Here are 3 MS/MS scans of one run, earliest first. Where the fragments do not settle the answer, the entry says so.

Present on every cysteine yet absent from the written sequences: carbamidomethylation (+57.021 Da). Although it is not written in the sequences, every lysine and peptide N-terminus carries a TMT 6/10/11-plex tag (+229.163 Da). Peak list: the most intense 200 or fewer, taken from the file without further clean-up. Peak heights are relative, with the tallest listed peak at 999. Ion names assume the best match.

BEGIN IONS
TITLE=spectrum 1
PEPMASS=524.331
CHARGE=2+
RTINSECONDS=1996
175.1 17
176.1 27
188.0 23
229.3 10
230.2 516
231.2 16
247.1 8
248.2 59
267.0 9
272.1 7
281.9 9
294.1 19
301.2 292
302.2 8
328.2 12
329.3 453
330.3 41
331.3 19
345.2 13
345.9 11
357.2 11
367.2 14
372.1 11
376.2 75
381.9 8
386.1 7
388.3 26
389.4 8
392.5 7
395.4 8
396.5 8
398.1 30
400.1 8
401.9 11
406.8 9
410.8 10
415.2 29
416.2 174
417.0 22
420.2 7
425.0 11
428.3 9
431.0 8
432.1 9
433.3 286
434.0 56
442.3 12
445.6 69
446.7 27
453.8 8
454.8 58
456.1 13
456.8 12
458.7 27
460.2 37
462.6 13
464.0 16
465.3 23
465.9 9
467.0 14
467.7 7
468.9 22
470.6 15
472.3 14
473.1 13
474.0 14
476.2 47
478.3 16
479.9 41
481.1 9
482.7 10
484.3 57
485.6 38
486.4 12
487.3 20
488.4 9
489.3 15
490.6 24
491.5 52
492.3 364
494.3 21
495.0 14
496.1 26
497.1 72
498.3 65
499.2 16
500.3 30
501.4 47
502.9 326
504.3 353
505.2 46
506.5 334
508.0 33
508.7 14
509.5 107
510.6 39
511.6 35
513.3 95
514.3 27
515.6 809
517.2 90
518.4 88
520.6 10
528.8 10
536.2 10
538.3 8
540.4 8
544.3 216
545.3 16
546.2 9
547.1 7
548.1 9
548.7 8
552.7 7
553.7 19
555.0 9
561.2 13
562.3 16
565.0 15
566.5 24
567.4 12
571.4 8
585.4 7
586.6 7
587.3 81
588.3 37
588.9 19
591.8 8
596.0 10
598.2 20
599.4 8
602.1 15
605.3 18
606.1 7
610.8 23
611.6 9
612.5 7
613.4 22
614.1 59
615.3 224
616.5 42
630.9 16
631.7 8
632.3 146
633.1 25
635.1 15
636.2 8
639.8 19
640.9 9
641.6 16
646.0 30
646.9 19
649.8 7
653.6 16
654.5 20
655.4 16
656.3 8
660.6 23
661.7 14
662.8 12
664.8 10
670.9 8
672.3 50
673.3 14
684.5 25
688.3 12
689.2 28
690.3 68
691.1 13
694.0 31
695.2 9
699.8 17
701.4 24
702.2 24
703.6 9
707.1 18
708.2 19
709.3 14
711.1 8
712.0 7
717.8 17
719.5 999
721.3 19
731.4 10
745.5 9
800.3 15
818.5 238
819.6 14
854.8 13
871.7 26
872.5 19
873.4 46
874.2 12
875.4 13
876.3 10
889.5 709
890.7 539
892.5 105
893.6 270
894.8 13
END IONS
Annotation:
- 376.2: y1
- 388.3: b2
- 389.4: b2+i
- 416.2: y2-NH3
- 417.0: y2-NH3+i
- 433.3: y2
- 504.3: y3
- 505.2: y3+i
- 515.6: parent-H2O(2+)
- 544.3: b4
- 545.3: b4+i
- 615.3: b5
- 616.5: b5+i
- 672.3: b6
- 673.3: b6+i
Proposed sequence: TGGVAGK - 55%
Neutral mass: 1046.647 Da

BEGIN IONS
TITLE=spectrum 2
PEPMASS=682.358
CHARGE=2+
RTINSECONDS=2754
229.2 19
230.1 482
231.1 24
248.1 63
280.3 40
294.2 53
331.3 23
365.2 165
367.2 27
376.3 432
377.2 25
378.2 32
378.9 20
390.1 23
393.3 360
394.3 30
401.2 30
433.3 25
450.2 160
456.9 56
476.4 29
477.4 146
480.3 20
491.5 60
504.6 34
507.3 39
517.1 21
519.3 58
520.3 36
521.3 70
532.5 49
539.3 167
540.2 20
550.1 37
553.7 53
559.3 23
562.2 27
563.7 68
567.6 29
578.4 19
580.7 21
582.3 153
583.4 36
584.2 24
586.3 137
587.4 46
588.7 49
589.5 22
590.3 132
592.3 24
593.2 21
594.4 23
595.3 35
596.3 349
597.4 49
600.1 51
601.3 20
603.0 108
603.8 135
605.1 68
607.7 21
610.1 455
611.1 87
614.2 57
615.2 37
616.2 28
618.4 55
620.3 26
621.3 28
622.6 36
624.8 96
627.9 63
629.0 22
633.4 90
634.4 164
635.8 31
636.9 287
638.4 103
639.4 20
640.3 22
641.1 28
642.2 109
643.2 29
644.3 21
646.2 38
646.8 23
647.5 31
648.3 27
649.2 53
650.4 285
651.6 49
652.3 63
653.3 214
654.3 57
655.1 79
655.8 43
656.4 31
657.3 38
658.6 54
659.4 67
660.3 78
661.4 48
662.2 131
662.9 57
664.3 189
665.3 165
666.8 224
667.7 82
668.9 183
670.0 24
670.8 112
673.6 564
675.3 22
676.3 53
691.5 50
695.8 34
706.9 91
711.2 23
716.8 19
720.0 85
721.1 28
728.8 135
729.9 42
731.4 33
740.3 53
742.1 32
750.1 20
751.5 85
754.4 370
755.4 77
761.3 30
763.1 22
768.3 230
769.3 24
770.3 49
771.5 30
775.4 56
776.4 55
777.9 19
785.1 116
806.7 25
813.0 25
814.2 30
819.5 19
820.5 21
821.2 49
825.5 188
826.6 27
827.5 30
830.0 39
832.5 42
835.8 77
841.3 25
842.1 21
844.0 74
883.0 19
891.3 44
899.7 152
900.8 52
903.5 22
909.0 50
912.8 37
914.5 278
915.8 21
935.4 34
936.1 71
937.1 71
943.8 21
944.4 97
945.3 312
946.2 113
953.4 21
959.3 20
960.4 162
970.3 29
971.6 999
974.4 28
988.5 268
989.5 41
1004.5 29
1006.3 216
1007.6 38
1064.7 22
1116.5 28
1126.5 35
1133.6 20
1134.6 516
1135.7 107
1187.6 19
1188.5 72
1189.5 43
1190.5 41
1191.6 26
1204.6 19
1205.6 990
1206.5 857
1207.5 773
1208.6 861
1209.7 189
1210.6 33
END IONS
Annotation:
- 365.2: a1
- 376.3: y1
- 377.2: y1+i
- 393.3: b1
- 394.3: b1+i
- 450.2: b2
- 539.3: y2
- 540.2: y2+i
- 582.3: a3
- 592.3: b3-H2O
- 596.3: y3
- 597.4: y3+i
- 610.1: b3
- 611.1: b3+i
- 673.6: parent-H2O(2+)
- 754.4: y5
- 755.4: y5+i
- 768.3: b5
- 769.3: b5+i
- 825.5: b6
- 826.6: b6+i
- 914.5: y6
- 971.6: y7
- 988.5: b7
- 989.5: b7+i
Proposed sequence: YGCASGYK - 70%
Neutral mass: 1362.701 Da

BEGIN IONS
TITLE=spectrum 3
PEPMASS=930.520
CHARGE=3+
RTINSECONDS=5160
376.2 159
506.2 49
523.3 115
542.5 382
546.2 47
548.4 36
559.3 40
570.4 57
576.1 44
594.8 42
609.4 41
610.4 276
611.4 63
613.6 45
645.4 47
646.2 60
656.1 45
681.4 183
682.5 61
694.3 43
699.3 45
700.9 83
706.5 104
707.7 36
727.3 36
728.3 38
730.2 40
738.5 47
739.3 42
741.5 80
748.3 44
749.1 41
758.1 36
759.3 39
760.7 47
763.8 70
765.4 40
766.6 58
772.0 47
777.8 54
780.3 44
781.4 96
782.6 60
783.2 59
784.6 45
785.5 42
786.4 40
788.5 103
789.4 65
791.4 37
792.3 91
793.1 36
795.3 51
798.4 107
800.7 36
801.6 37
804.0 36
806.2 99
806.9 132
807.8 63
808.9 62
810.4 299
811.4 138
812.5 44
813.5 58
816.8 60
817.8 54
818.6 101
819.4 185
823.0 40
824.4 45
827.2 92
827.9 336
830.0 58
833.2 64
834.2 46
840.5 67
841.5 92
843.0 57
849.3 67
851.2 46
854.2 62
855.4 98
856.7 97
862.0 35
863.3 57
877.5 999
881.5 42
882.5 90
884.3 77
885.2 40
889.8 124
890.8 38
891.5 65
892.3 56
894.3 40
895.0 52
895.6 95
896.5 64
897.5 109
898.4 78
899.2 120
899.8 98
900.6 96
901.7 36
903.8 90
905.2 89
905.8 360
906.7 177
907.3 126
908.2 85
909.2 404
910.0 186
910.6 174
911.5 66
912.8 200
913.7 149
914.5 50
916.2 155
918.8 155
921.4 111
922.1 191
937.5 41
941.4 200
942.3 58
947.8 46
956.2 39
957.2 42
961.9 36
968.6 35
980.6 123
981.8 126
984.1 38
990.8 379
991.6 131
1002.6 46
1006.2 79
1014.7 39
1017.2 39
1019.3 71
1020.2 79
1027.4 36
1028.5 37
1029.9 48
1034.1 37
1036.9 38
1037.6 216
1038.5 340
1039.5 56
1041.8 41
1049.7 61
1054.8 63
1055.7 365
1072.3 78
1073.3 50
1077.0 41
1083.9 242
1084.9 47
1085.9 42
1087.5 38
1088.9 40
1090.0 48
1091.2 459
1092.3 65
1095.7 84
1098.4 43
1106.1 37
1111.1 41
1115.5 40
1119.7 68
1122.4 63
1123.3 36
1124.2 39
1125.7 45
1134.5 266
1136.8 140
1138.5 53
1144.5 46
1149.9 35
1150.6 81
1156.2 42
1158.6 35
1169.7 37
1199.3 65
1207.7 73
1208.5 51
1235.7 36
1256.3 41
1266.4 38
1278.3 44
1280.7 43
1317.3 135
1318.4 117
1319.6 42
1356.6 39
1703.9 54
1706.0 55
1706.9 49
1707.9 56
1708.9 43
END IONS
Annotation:
- 376.2: y1
- 523.3: y2
- 542.5: b8(2+) or a3
- 570.4: b3
- 610.4: y3
- 611.4: y3+i
- 681.4: y4
- 682.5: y4+i
- 741.5: b12(2+)
- 792.3: b13(2+) or y5-H2O
- 810.4: y5
- 811.4: y5+i
- 818.6: b14-H2O(2+)
- 827.9: b14(2+)
- 881.5: b6
- 905.8: b16(2+)
- 941.4: b17(2+)
- 968.6: b7
- 980.6: y7
- 990.8: b18(2+)
- 1037.6: y8
- 1134.5: b21(2+)
Proposed sequence: RLAPITSDPTEATAVGAVEASFK - 99%
From protein: Pyruvate kinase PKM (PKM, P14618)
Location: 400-422
Neutral mass: 2788.538 Da

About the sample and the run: Sample from Homo sapiens. Sample details: material: bronchoalveolar lavage fluid supernatant; mixed groups: active TB pretreatment and end of treatment in one TMT set; extract: albumin and IgG depleted, C18 StageTip fractionated peptides; fraction: fraction 6. Peptides were produced with trypsin as the protease. Spectra from Orbitrap Fusion Lumos, fragmentation method CID. Fragment masses are of low resolution, good to about 0.5 m/z.